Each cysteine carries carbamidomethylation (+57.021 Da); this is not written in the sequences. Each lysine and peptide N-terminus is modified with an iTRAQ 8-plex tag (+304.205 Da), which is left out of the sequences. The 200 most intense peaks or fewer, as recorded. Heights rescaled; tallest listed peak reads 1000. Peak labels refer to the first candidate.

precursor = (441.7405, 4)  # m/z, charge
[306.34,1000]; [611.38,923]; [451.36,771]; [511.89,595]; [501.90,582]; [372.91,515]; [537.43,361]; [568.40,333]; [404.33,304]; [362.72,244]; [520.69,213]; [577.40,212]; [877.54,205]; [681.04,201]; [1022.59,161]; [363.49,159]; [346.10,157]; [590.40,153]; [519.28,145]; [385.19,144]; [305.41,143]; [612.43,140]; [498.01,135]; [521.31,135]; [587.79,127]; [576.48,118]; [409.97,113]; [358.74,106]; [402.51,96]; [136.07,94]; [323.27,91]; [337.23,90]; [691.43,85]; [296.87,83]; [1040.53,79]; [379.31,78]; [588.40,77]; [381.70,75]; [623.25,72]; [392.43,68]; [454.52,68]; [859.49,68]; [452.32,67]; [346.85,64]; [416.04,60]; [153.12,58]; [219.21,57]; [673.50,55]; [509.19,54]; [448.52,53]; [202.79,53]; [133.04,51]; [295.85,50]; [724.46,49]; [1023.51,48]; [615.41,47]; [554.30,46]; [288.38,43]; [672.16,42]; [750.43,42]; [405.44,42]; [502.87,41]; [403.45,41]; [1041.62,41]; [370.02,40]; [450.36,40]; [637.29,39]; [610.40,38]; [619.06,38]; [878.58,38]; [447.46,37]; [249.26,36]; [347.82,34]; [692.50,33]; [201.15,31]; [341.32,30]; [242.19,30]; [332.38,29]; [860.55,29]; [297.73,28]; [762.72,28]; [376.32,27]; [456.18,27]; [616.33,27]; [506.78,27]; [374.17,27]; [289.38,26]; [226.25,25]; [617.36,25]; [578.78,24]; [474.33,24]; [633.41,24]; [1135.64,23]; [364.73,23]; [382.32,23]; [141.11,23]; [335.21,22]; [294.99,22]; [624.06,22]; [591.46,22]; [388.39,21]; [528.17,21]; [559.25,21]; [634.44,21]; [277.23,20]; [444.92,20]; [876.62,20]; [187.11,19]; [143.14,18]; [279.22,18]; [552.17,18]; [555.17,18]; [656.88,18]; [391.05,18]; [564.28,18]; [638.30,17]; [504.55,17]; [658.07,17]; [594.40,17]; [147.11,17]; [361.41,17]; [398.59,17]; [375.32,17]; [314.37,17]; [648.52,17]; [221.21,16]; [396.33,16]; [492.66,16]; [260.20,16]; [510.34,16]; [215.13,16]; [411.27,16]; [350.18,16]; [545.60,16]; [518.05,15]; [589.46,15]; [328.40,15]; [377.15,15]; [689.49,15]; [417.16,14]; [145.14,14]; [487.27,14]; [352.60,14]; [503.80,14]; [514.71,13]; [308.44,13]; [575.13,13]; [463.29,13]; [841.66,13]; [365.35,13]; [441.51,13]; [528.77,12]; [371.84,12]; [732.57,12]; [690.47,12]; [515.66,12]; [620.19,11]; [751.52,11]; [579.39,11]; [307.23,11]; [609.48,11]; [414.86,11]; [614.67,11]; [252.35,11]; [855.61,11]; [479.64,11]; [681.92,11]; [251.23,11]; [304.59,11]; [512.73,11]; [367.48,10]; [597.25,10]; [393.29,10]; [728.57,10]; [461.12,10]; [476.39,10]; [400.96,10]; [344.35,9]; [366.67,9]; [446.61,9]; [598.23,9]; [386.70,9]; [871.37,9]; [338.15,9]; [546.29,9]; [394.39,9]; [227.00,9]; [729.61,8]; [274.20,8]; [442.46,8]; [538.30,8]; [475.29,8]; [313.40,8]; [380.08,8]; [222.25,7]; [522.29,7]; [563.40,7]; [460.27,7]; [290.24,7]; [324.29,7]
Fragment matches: 306.34 -> y2^2 | 611.38 -> y2 | 451.36 -> y1 | 511.89 -> b7-H2O^2 | 501.90 -> y5^2 | 372.91 -> b5-H2O^2 | 537.43 -> y6^2 | 568.40 -> b8-H2O^2 | 404.33 -> b1 | 362.72 -> y3^2 | 520.69 -> b7^2 | 577.40 -> b8^2 | 877.54 -> b6 | 681.04 -> y9^2 | 1022.59 -> b7-H2O | 590.40 -> b3 | 519.28 -> b2 | 612.43 -> y2 isotope | 587.79 -> y7^2 | 136.07 -> imm(Y) | 691.43 -> b4 | 1040.53 -> b7 | 859.49 -> b6-H2O | 452.32 -> y1 isotope | 724.46 -> y3 | 1023.51 -> b7-H2O isotope | 405.44 -> b1 isotope | 1041.62 -> b7 isotope | 878.58 -> b6 isotope | 692.50 -> b4 isotope | 860.55 -> b6-H2O isotope | 376.32 -> a1 | 1135.64 -> b8-H2O | 591.46 -> b3 isotope
First choice: VDATADYICK
Conf.: 0.99
Other contenders: none in contention
Monoisotopic mass: 1762.9385 Da
Mass error: -3.2 ppm
Backbone bonds with an ion: 9 of 9
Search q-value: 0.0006
Measured neutral mass: 1762.933 Da
Order taken from the database: none

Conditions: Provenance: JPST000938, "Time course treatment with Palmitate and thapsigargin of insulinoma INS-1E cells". The material is from Rattus rattus. The sample: material: INS-1E insulinoma cells; strain: INS-1E. The digestion used trypsin. The mass spectrometer used was LTQ Orbitrap Velos, with CID as the fragmentation method. Low-resolution MS/MS; allow 0.5 m/z on fragment masses.